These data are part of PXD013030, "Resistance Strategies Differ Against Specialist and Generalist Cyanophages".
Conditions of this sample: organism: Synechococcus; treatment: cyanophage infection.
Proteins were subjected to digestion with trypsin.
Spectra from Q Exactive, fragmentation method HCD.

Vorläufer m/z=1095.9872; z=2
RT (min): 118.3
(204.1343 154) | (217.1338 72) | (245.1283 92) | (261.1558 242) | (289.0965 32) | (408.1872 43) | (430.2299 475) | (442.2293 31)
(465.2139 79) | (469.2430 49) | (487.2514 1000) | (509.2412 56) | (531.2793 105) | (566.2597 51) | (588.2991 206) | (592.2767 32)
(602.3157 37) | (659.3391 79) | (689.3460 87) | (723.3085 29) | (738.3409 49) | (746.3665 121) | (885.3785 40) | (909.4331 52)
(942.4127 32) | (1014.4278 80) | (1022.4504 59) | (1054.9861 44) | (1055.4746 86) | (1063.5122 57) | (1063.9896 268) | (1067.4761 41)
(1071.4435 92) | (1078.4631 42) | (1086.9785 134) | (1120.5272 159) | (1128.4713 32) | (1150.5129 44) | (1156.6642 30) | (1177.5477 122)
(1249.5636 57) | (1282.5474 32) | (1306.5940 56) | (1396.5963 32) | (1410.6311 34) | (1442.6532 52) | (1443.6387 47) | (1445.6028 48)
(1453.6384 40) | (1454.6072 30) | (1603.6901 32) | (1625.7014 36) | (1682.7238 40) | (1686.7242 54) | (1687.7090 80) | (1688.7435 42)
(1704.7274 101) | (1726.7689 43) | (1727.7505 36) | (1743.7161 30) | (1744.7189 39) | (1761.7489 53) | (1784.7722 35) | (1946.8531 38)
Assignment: FPYTTQM[+15.9949]EGPNYSATPEGK[+57.0215]
Match confidence: 0.70
Close rivals: FPYTTQM[+15.9949]EGPNYSATPE[+57.0215]GK (prob. 0.05); none of these (prob. 0.25)
The fragments leave the site open.
Fragment matches, assuming the first:
(204.1343 154) = y1 | (217.1338 72) = a2 | (245.1283 92) = b2 | (261.1558 242) = y2 | (289.0965 32) = ? | (408.1872 43) = b3 | (430.2299 475) = ? | (442.2293 31) = ?
(465.2139 79) = ? | (469.2430 49) = y4-18 | (487.2514 1000) = y4 | (509.2412 56) = b4 | (531.2793 105) = ? | (566.2597 51) = ? | (588.2991 206) = y5 | (592.2767 32) = b5-18
(602.3157 37) = ? | (659.3391 79) = y6 | (689.3460 87) = ? | (723.3085 29) = ? | (738.3409 49) = b6 | (746.3665 121) = y7 | (885.3785 40) = b7 | (909.4331 52) = y8
(942.4127 32) = ? | (1014.4278 80) = b8 | (1022.4504 59) = y18^2 | (1054.9861 44) = ? | (1055.4746 86) = ? | (1063.5122 57) = ? | (1063.9896 268) = precursor-64^2 | (1067.4761 41) = ?
(1071.4435 92) = b9 | (1078.4631 42) = ? | (1086.9785 134) = precursor-18^2 | (1120.5272 159) = y10 | (1128.4713 32) = ? | (1150.5129 44) = ? | (1156.6642 30) = ? | (1177.5477 122) = y11
(1249.5636 57) = ? | (1282.5474 32) = b11 | (1306.5940 56) = y12 | (1396.5963 32) = ? | (1410.6311 34) = ? | (1442.6532 52) = ? | (1443.6387 47) = ? | (1445.6028 48) = b12
(1453.6384 40) = y13 | (1454.6072 30) = ? | (1603.6901 32) = b14 | (1625.7014 36) = ? | (1682.7238 40) = y15 | (1686.7242 54) = b15-18 | (1687.7090 80) = b15-17 | (1688.7435 42) = ?
(1704.7274 101) = b15 | (1726.7689 43) = ? | (1727.7505 36) = ? | (1743.7161 30) = ? | (1744.7189 39) = ? | (1761.7489 53) = ? | (1784.7722 35) = b16-17 | (1946.8531 38) = y17